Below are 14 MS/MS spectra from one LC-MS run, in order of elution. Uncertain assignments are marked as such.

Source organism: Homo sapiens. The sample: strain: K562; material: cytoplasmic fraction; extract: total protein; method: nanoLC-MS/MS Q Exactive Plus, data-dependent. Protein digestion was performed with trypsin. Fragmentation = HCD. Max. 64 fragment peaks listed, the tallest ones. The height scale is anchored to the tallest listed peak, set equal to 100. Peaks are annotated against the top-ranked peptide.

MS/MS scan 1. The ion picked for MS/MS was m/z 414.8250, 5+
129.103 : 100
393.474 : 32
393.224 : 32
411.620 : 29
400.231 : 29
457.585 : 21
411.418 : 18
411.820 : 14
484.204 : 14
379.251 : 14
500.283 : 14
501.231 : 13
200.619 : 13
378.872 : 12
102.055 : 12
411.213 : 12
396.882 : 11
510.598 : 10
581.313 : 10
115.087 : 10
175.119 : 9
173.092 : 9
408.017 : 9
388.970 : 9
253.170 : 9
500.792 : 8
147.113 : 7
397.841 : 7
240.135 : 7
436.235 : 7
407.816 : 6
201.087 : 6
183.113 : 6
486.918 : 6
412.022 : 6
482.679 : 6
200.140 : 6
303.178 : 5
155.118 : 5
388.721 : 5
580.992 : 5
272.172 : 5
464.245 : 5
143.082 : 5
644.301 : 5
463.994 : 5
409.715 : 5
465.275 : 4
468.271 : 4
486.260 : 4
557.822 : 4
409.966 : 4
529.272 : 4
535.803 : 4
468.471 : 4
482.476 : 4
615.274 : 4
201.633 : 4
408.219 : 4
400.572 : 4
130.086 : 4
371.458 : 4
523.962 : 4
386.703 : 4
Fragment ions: 175.119 y1, 303.178 y2, 400.231 y3, 200.619 y3^2, 529.272 y4, 644.301 y5, 386.703 y6^2, 436.235 y7^2, 500.283 y8^2, 535.803 y9^2, 457.585 y12^3, 523.962 y14^3, 581.313 y16^3, 200.140 b2, 501.231 b5, 183.113 b2-NH3, 484.204 b5-NH3, 411.418 precursor-NH3^5, 102.055 imm. E, 411.620 precursor-NH3^5 isotope, 411.820 precursor-NH3^5 2nd isotope, 412.022 precursor-NH3^5 3rd isotope
Suggested sequence: KAEGDAKGDKAKVKDEPQR
Reliability: very strong, 99%

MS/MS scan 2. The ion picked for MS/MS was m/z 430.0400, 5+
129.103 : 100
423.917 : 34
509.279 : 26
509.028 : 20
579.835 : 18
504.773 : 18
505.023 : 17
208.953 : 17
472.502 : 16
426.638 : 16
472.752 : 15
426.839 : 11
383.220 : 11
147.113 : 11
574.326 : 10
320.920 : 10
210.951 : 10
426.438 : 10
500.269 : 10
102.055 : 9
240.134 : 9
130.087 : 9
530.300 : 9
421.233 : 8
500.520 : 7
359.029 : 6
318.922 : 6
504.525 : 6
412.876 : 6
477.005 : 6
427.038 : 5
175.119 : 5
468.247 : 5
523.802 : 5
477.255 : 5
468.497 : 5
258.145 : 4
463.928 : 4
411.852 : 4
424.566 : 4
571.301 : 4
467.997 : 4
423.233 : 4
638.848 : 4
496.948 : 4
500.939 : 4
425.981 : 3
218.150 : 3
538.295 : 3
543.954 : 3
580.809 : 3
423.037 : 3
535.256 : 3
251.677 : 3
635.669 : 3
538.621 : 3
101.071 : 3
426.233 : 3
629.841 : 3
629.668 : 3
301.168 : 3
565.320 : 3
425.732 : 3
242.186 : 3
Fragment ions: 147.113 y1, 523.802 y9^2, 574.326 y10^2, 383.220 y10^3, 638.848 y11^2, 426.233 y11^3, 463.928 y12^3, 635.669 y16^3, 242.186 b2, 500.269 b8^2, 129.103 y1-H2O, 130.087 y1-NH3, 258.145 y2-NH3, 301.168 y5-NH3^2, 565.320 y10-H2O^2, 629.841 y11-H2O^2, 426.438 precursor-H2O^5, 426.638 precursor-NH3^5, 101.071 imm. Q, 102.055 imm. E, 426.839 precursor-NH3^5 isotope, 427.038 precursor-NH3^5 2nd isotope
Suggested sequence: LKEKEELETGKKDQSKQK
Reliability: strong, 90%

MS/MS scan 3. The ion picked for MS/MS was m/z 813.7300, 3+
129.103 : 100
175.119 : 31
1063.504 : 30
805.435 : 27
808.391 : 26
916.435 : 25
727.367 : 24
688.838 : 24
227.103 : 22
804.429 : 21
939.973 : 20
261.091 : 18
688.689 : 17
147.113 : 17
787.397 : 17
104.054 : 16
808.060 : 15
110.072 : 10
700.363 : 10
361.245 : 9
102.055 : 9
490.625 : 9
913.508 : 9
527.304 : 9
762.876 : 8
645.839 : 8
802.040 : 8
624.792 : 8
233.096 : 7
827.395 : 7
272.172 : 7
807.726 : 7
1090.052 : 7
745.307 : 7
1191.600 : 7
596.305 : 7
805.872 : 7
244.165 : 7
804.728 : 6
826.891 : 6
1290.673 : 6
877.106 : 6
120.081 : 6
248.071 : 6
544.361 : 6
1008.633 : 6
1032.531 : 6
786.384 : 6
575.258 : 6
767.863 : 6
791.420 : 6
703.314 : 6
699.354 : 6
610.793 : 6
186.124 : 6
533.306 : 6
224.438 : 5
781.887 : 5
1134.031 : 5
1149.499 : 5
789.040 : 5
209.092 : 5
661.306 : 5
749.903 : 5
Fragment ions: 175.119 y1, 700.363 y6, 787.397 y7, 916.435 y8, 1063.504 y9, 1191.600 y10, 596.305 y10^2, 1290.673 y11, 645.839 y11^2, 939.973 y17^2, 1032.531 y19^2, 688.689 y19^3, 1090.052 y20^2, 261.091 b2, 1149.499 b11, 575.258 b11^2, 624.792 b12^2, 688.838 b13^2, 826.891 b15^2, 233.096 a2, 807.726 precursor-H2O^3, 808.060 precursor-NH3^3, 102.055 imm. E, 104.054 imm. M, 120.081 imm. F, 808.391 precursor-NH3^3 isotope, 827.395 b15^2 isotope
Suggested sequence: MEN(+0.98)GKSKGC(+57.02)GVVKFESPEVAER
Reliability: strong, 90%

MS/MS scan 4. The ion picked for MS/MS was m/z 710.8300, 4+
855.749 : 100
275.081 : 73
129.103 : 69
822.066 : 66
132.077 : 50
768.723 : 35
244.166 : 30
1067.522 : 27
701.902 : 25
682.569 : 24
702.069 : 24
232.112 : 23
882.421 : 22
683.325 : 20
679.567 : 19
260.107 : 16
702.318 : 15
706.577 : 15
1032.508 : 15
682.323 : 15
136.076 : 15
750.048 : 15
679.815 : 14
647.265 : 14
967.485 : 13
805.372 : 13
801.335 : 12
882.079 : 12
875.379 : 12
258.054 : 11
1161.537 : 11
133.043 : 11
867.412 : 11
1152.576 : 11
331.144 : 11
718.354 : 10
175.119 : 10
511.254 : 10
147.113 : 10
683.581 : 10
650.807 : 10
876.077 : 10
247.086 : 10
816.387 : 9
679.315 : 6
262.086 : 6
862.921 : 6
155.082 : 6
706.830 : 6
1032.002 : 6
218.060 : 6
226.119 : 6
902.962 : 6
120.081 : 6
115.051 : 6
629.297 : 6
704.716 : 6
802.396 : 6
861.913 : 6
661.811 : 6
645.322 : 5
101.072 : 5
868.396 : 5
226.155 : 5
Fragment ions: 147.113 y1, 244.166 y2, 805.372 y7, 902.962 y15^2, 967.485 y16^2, 645.322 y16^3, 1032.002 y17^2, 1067.522 y18^2, 1152.576 y20^2, 768.723 y20^3, 822.066 y21^3, 855.749 y22^3, 275.081 b2, 875.379 b15^2, 129.103 y1-H2O, 226.155 y2-H2O, 258.054 b2-NH3, 247.086 a2, 331.144 internal C(+57.02)GL, 101.072 imm. Q, 133.043 imm. C(cam), 1032.508 y17^2 isotope
Suggested sequence: NC(+57.02)TC(+57.02)GLAEELEKEKSREQMSSQPK via the M+1 peak
Reliability: strong, 90%

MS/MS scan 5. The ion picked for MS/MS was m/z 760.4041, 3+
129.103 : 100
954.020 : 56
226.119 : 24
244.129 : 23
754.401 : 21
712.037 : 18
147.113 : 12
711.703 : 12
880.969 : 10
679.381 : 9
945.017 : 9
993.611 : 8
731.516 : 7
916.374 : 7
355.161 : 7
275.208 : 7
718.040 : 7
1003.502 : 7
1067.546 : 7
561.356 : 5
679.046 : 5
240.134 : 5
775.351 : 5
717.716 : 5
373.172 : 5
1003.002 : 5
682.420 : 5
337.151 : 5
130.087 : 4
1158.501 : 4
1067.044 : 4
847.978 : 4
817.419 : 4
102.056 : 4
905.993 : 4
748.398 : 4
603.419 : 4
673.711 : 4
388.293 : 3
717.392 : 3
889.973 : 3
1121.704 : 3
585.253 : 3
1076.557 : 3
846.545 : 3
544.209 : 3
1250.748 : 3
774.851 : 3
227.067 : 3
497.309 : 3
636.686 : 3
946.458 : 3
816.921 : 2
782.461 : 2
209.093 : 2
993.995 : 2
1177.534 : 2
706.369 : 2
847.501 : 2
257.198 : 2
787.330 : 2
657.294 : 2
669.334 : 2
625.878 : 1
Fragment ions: 147.113 y1, 275.208 y2, 388.293 y3, 603.419 y5, 731.516 y6, 846.545 y7, 993.611 y8, 497.309 y8^2, 1121.704 y9, 561.356 y9^2, 1250.748 y10, 625.878 y10^2, 682.420 y11^2, 782.461 y13^2, 847.978 y14^2, 954.020 y16^2, 679.046 y17^3, 717.392 y18^3, 373.172 b3, 585.253 b5, 787.330 b7, 916.374 b8, 1158.501 b10, 774.851 b13^2, 946.458 b16^2, 1003.002 b17^2, 1067.044 b18^2, 129.103 y1-H2O, 130.087 y1-NH3, 257.198 y2-H2O, 945.017 y16-H2O^2, 227.067 b2-H2O, 355.161 b3-H2O, 993.995 b17-H2O^2, 102.056 a1, 754.401 precursor-H2O^3, 244.129 internal DK, 544.209 internal PDMAE, 657.294 internal PDMAEI, 679.381 y17^3 isotope, 775.351 b13^2 isotope, 1003.502 b17^2 isotope, 1067.546 b18^2 isotope
Suggested sequence: (+42.01)-SDKPDMAEIEKFDKSKLKK
Reliability: very strong, 99%

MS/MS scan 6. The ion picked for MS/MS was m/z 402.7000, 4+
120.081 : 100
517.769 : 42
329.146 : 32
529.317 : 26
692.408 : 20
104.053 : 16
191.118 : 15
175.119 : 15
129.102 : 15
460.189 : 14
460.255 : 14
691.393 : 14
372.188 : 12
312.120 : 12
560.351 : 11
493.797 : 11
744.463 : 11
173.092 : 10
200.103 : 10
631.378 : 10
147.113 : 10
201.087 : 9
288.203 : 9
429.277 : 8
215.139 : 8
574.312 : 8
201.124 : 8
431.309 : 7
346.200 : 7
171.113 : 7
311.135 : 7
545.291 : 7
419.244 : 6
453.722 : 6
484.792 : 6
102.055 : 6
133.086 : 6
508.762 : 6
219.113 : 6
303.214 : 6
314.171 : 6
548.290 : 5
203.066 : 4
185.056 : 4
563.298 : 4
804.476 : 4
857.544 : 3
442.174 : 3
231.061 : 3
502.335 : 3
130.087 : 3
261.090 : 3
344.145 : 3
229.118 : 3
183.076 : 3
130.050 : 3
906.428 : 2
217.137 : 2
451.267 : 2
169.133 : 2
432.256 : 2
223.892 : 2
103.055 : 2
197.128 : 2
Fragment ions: 147.113 y1, 303.214 y2, 431.309 y3, 560.351 y4, 691.393 y5, 346.200 y5^2, 804.476 y6, 460.255 y7^2, 517.769 y8^2, 574.312 y9^2, 200.103 b2, 329.146 b3, 460.189 b4, 129.102 y1-H2O, 130.087 y1-NH3, 508.762 y8-H2O^2, 183.076 b2-NH3, 311.135 b3-H2O, 312.120 b3-NH3, 442.174 b4-H2O, 344.145 internal LDD, 102.055 imm. E, 104.053 imm. M
Suggested sequence: QAEMLDDLMEKRK via the M+1 peak
Reliability: moderate, 75%
Other contenders: Q(+0.98)AEMLDDLMEKRK (very weak, 10%)
A deamidated peptide is hard to tell from a heavier isotope of the unmodified one.

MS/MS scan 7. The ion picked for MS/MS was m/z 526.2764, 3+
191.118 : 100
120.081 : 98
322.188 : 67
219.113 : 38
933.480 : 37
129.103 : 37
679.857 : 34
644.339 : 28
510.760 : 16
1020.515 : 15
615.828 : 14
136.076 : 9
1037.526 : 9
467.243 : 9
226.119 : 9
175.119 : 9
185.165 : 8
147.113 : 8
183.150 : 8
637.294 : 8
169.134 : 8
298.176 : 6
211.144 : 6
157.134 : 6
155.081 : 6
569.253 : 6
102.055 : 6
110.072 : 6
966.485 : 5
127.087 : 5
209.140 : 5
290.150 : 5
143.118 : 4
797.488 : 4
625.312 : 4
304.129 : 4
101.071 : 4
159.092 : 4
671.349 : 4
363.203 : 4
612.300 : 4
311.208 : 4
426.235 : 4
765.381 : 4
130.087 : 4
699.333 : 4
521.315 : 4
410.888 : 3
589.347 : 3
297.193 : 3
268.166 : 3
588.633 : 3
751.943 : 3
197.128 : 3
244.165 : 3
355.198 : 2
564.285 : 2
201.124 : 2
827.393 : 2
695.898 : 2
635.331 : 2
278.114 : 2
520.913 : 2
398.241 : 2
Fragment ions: 175.119 y1, 322.188 y2, 637.294 y5, 933.480 y8, 467.243 y8^2, 1020.515 y9, 510.760 y9^2, 615.828 y11^2, 679.857 y13^2, 219.113 b2, 290.150 b3, 644.339 b7, 635.331 y12-H2O^2, 671.349 y13-NH3^2, 191.118 a2, 127.087 internal GP-CO, 155.081 internal GP, 183.150 internal PL-CO, 201.124 internal LS, 211.144 internal PL, 226.119 internal AGP, 268.166 internal GPL, 297.193 internal PAK, 298.176 internal PLS, 355.198 internal GPLS, 612.300 internal PAKAED, 102.055 imm. E, 120.081 imm. F
Suggested sequence: AFAGPLSPAKAEDFR
Reliability: very strong, 99%

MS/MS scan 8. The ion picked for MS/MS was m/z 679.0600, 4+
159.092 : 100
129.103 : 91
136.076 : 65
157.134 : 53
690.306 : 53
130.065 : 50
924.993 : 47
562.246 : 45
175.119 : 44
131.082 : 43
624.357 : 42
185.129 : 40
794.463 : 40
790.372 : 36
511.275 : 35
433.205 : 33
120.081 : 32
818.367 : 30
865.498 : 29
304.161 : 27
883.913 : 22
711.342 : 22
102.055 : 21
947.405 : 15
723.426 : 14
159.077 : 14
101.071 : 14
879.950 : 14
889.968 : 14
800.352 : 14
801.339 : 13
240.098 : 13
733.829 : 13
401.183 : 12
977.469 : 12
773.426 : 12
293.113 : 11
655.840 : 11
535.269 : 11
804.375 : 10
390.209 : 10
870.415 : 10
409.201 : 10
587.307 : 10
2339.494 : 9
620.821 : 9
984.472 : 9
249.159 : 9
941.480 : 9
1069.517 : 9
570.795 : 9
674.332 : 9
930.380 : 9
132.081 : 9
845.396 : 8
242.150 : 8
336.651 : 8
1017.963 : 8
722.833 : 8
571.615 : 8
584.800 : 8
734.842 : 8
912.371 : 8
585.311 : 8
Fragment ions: 175.119 y1, 304.161 y2, 433.205 y3, 562.246 y4, 690.306 y5, 818.367 y6, 947.405 y7, 159.077 b2, 977.469 b8, 733.829 b12^2, 790.372 b13^2, 336.651 y5-H2O^2, 800.352 y6-H2O, 801.339 y6-NH3, 930.380 y7-NH3, 131.082 a2, 293.113 internal YE, 101.071 imm. Q, 102.055 imm. E, 136.076 imm. Y, 159.092 imm. W
Suggested sequence: SAYEEQRIKDMDLWEQQEEER via the M+1 peak
Reliability: strong, 90%

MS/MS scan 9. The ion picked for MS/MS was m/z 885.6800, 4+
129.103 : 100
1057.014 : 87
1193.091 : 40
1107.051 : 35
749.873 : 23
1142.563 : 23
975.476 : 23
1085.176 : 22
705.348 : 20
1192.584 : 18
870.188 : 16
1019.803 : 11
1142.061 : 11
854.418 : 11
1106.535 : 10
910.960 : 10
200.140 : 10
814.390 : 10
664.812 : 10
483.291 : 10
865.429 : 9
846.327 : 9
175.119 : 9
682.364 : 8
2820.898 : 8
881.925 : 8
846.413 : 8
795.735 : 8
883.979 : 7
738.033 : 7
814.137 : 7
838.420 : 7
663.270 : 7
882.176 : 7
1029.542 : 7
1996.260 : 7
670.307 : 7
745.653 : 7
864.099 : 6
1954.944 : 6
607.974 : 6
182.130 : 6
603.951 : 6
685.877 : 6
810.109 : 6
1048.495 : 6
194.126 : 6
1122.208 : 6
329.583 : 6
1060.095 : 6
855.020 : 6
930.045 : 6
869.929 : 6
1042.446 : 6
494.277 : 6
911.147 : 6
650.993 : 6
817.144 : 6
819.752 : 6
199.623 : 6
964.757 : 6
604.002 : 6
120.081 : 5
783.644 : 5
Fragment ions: 175.119 y1, 854.418 y14^2, 910.960 y15^2, 975.476 y16^2, 1057.014 y17^2, 1106.535 y18^2, 738.033 y18^3, 1142.061 y19^2, 1192.584 y20^2, 1019.803 y27^3, 1085.176 y29^3, 814.137 y29^4, 483.291 b5, 664.812 b14^2, 1048.495 y17-NH3^2, 705.348 b15-H2O^2, 120.081 imm. F, 814.390 y29^4 isotope, 1142.563 y19^2 isotope, 1193.091 y20^2 isotope
Suggested sequence: SAKPVGPEDM(+15.99)GATAVYELDTEKERDAQAIFER
Reliability: strong, 90%

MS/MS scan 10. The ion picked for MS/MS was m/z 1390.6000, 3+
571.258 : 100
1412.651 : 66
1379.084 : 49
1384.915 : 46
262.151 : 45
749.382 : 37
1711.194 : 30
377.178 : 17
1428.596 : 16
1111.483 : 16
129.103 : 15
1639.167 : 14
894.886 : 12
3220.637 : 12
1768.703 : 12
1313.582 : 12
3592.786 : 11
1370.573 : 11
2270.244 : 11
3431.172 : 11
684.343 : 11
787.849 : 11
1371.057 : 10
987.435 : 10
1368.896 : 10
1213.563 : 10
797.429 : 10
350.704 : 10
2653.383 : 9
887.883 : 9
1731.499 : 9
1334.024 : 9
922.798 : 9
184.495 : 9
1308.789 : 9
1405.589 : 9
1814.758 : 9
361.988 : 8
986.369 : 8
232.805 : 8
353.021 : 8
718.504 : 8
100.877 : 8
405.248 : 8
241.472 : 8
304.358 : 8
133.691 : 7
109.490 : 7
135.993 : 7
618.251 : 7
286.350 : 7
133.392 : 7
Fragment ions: 262.151 y2, 377.178 y3, 571.258 y5, 684.343 y6, 797.429 y7, 1213.563 y10, 894.886 y15^2, 1111.483 y19^2, 1379.084 y23^2, 1428.596 y24^2, 405.248 b3, 749.382 b6, 1313.582 b11, 1412.651 b12, 1370.573 y23-NH3^2, 1405.589 b24-NH3^2
Suggested sequence: KYIQTDSGPYC(+57.02)VPC(+57.02)YDNTFANTC(+57.02)AEC(+57.02)QQLIGHDSR via the M+1 peak
Reliability: strong, 85%

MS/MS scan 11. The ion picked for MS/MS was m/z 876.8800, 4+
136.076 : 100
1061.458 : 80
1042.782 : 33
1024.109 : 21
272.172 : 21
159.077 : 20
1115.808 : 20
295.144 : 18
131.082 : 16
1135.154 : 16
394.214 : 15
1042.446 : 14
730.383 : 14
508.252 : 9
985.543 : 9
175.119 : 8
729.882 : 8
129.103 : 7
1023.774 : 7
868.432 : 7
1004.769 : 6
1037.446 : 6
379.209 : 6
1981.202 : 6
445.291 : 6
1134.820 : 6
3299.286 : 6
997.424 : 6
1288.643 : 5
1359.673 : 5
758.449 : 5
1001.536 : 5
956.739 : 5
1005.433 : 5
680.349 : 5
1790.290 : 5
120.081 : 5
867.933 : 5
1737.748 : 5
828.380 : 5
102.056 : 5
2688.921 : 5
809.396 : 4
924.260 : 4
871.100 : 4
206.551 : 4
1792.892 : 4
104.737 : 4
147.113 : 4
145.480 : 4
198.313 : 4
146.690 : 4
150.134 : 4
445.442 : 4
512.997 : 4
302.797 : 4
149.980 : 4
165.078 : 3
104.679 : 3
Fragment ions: 175.119 y1, 379.209 y3, 508.252 y4, 997.424 y16^2, 1061.458 y27^3, 1115.808 y28^3, 1134.820 y29^3, 159.077 b2, 131.082 a2, 102.056 imm. E, 120.081 imm. F, 136.076 imm. Y, 1135.154 y29^3 isotope
Suggested sequence: TGYGGGFNERENVEYIEREESDGEYDEFGR via the M+1 peak
Reliability: weak, 60%

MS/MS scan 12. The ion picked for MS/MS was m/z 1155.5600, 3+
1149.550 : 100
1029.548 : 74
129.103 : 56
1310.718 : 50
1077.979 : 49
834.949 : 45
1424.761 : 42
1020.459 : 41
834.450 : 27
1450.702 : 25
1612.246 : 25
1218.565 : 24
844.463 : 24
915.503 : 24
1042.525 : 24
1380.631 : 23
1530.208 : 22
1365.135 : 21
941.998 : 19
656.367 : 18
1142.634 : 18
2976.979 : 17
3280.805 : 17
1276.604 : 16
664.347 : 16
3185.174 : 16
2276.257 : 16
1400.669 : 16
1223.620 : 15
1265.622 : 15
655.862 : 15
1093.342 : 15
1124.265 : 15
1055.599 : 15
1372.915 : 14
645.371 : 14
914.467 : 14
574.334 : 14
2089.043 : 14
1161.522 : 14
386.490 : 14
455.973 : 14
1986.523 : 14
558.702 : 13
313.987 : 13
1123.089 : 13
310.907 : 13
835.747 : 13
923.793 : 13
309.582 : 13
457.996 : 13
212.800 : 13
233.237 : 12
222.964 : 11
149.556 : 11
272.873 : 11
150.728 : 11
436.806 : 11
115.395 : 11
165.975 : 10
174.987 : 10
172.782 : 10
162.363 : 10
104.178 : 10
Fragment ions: 574.334 y5, 645.371 y6, 844.463 y8, 915.503 y9, 1029.548 y10, 1142.634 y11, 1310.718 y13, 655.862 y13^2, 1424.761 y14, 834.450 y16^2, 1042.525 y20^2, 1365.135 y25^2, 1400.669 y26^2, 1530.208 y28^2, 664.347 b5, 1265.622 b10, 1380.631 b11, 1020.459 b17^2, 1161.522 b20^2, 1276.604 y24-NH3^2, 1149.550 precursor-NH3^3, 656.367 y13^2 isotope, 834.949 y16^2 isotope
Suggested sequence: KIYC(+57.02)VAC(+57.02)QELDSDVDKDNPALNAQAALSQAR via the M+1 peak
Reliability: strong, 90%

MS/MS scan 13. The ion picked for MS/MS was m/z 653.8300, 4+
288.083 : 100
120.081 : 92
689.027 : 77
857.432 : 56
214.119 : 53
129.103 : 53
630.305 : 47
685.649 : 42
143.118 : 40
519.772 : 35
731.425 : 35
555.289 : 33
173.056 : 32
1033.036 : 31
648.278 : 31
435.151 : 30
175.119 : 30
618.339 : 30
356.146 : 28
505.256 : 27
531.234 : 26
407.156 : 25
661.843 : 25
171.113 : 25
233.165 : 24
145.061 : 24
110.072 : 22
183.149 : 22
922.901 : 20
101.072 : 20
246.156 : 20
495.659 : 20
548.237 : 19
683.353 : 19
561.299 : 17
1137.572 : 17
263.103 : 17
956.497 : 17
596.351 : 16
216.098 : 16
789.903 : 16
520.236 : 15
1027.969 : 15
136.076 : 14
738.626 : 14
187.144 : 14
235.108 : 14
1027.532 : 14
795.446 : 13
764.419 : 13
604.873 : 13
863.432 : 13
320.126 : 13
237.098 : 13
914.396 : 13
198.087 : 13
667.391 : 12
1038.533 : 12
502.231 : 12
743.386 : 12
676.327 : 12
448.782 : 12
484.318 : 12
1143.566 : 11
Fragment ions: 531.234 y4, 630.305 y5, 743.386 y6, 857.432 y7, 956.497 y8, 1027.532 y9, 1033.036 y18^2, 689.027 y18^3, 173.056 b2, 288.083 b3, 435.151 b4, 548.237 b5, 129.103 y1-H2O, 145.061 a2, 407.156 a4, 320.126 internal GDF, 596.351 internal PTRLQ, 667.391 internal PTRLQA, 101.072 imm. Q, 110.072 imm. H, 120.081 imm. F
Suggested sequence: N(+0.98)GDFLPTRLQAQQDAVNIVC(+57.02)HSK
Reliability: very strong, 99%

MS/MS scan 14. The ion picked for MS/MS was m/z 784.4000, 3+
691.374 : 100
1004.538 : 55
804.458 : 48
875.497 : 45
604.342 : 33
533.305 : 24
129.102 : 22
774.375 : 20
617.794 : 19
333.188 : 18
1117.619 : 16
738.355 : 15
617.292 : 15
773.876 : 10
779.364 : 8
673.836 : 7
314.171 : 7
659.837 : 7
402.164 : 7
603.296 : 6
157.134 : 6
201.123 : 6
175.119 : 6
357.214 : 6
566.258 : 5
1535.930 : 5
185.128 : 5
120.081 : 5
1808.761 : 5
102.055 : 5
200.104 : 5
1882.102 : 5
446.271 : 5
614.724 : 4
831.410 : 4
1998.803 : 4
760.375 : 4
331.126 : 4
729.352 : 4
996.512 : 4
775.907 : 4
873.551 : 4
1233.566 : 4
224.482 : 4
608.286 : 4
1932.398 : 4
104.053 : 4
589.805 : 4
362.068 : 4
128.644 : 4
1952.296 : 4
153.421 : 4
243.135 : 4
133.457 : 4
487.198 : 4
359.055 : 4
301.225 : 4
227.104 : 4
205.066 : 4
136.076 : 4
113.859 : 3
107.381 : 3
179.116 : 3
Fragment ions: 175.119 y1, 333.188 y3, 446.271 y4, 533.305 y5, 604.342 y6, 691.374 y7, 804.458 y8, 875.497 y9, 1004.538 y10, 1117.619 y11, 357.214 b3, 617.292 b11^2, 673.836 b12^2, 738.355 b13^2, 773.876 b14^2, 608.286 b11-H2O^2, 729.352 b13-H2O^2, 157.134 internal AL-CO, 185.128 internal AL, 200.104 internal QA, 201.123 internal LS, 243.135 internal LE, 314.171 internal ALE, 331.126 internal SDQ, 402.164 internal SDQA, 102.055 imm. E, 104.053 imm. M, 617.794 b11^2 isotope, 774.375 b14^2 isotope
Suggested sequence: KVEKDTMSDQALEALSASLGTR via the M+1 peak
Reliability: strong, 90%